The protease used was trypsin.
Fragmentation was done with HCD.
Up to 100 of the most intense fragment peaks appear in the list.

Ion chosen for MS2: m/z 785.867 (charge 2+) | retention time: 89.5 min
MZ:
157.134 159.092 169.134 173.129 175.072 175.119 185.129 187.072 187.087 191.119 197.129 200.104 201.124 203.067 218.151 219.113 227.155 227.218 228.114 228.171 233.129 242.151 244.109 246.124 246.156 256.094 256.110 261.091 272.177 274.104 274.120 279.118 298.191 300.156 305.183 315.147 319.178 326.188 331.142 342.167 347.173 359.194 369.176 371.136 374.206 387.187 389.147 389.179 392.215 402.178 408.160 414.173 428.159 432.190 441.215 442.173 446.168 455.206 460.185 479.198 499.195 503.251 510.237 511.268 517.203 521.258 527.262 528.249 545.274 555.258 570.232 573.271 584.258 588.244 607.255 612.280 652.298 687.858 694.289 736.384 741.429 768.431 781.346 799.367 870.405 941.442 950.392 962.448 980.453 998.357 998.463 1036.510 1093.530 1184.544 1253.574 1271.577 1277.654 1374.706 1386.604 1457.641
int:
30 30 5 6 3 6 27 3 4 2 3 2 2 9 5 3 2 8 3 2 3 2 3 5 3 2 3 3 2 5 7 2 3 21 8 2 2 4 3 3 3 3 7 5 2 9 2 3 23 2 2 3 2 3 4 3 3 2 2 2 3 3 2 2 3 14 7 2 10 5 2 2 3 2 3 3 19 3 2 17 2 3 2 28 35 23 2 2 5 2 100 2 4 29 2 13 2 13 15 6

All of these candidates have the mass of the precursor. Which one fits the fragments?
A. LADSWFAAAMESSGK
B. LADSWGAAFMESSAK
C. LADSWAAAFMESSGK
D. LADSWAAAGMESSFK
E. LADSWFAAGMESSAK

Choice B, LADSWGAAFMESSAK.

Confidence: 0.99
Fragment annotation: 157.134 (a2) | 159.092 (immonium W) | 175.072 (SS internal) | 185.129 (b2) | 187.072 (AD internal) | 191.119 (AF-CO internal) | 200.104 (GAA internal) | 201.124 (y2-NH3) | 203.067 (DS internal) | 218.151 (y2) | 219.113 (AF internal) | 244.109 (WG internal) | 246.124 (SW-CO internal) | 256.094 (ADS-H2O internal) | 256.110 (SW-H2O internal) | 261.091 (ME internal) | 274.104 (ADS internal) | 274.120 (SW internal) | 279.118 (FM internal) | 300.156 (b3) | 305.183 (y3) | 315.147 (WGA internal) | 331.142 (SWG internal) | 347.173 (GAAF internal) | 359.194 (a4) | 369.176 (b4-H2O) | 371.136 (DSW-H2O internal) | 374.206 (y4-H2O) | 387.187 (b4) | 389.147 (DSW internal) | 392.215 (y4) | 402.178 (SWGA internal) | 408.160 (FME internal) | 446.168 (DSWG internal) | 460.185 (ADSW internal) | 479.198 (AFME internal) | 503.251 (y5-H2O) | 521.258 (y5) | 545.274 (a5) | 555.258 (b5-H2O) | 573.271 (b5) | 584.258 (y11-NH3^2) | 612.280 (b6-H2O) | 652.298 (y6) | 799.367 (y7) | 870.405 (y8) | 941.442 (y9) | 980.453 (y10-H2O) | 998.463 (y10) | 1184.544 (y11) | 1253.574 (y12-H2O) | 1271.577 (y12) | 1386.604 (y13) | 1457.641 (y14)